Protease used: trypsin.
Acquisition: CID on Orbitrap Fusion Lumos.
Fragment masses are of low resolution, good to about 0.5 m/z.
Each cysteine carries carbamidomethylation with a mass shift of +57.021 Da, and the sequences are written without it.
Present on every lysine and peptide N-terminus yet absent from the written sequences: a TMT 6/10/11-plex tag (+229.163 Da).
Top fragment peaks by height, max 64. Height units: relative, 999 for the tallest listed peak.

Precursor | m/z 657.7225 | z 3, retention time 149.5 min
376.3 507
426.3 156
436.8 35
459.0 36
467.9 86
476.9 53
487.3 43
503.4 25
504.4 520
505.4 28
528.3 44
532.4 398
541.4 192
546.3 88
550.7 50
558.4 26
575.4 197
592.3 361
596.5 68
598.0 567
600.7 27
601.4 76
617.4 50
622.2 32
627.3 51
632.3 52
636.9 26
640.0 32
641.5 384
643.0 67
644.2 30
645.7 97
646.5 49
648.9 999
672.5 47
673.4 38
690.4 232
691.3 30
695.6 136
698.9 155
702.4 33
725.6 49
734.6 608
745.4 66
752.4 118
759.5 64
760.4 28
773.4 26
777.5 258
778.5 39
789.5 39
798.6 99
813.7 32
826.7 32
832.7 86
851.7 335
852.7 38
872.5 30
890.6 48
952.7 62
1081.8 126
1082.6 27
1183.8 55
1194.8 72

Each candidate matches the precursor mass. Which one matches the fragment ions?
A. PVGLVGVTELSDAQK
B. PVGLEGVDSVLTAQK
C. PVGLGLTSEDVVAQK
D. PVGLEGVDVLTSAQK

Answer: A

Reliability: 99%
Peak identities: y_1 (376.3) | b_2 (426.3) | b_8-H2O++ (467.9) | b_8++ (476.9) | y_2-NH3 (487.3) | y_2 (504.4) | y_2 13C (505.4) | b_9-H2O++ (532.4) | b_9++ (541.4) | y_3 (575.4) | b_4 (596.5) | b_10++ (598.0) | b_11++ (641.5) | y_4-H2O (672.5) | y_4 (690.4) | y_4 13C (691.3) | b_5 (695.6) | b_12++ (698.9) | b_13++ (734.6) | b_6 (752.4) | y_5-H2O (759.5) | y_5-H2O 13C (760.4) | y_13++ (773.4) | y_5 (777.5) | y_5 13C (778.5) | b_14-H2O++ (789.5) | b_14++ (798.6) | b_7 (851.7) | b_7 13C (852.7) | y_6-H2O (872.5) | y_6 (890.6) | b_8 (952.7) | b_9 (1081.8) | b_9 13C (1082.6) | b_10 (1194.8)